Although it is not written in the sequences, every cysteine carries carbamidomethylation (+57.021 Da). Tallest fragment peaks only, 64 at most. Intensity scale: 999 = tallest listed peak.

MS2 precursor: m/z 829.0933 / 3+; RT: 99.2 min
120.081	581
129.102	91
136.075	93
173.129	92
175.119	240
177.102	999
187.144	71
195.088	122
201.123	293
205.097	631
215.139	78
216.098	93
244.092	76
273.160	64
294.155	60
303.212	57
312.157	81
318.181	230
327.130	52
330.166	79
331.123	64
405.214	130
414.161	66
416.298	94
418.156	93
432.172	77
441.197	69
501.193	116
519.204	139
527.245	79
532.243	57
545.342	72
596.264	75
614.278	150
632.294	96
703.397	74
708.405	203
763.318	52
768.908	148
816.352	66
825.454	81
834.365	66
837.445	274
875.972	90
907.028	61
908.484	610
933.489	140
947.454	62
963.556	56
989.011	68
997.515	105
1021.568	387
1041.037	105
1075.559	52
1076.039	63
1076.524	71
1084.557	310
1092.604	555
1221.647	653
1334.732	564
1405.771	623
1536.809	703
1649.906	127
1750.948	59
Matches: {"GFISSQDTIMALEALAEYELKR": "99%"}
Calculated mass: 2484.2570 Da
Mass error: +0.4 ppm
Matched intensity: 85%
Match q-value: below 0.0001
Protein: Complement C4B (Chido/Rodgers blood group) (LOC127366977, A0A8C4ES51)
Residues: 1270-1291
Taxon: Dicentrarchus labrax
Stretches of unproven order: G1-F2
Fragment matches: 177.10 a2 | 1536.81 y13 | 1221.65 y10 | 205.10 b2 | 1405.77 y12 | 908.48 y7 | 120.08 F immonium | 1334.73 y11 | 1092.60 y9 | 1021.57 y8 | 1084.56 y19++ | 201.12 internal IS | 837.45 y6 | 175.12 y1 | 318.18 b3 | 708.41 y5 | 768.91 y13++ | 933.49 y16++ | 405.21 b4 | 1649.91 y14 | 1041.04 y18++ | 997.52 y17++ | 416.30 y3 | 216.10 internal SQ | 136.08 Y immonium | 418.16 internal SSQD | 173.13 internal IS-CO | 875.97 y15++ | 825.45 y14++ | 312.16 internal DTI-H2O | 330.17 internal DTI | 215.14 internal TI | 432.17 internal SQDT | 244.09 internal QD | 545.34 y4 | 187.14 internal TI-CO | 989.01 y17-NH3++ | 331.12 internal SQD | 1076.04 y19-NH3++ | 1750.95 y15 | 303.21 y2

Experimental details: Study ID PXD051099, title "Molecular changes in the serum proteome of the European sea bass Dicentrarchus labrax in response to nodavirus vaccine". Sample from Dicentrarchus labrax. The sample: material: blood serum. Digestion of the proteins employed trypsin. Spectrometer: Orbitrap Exploris 480.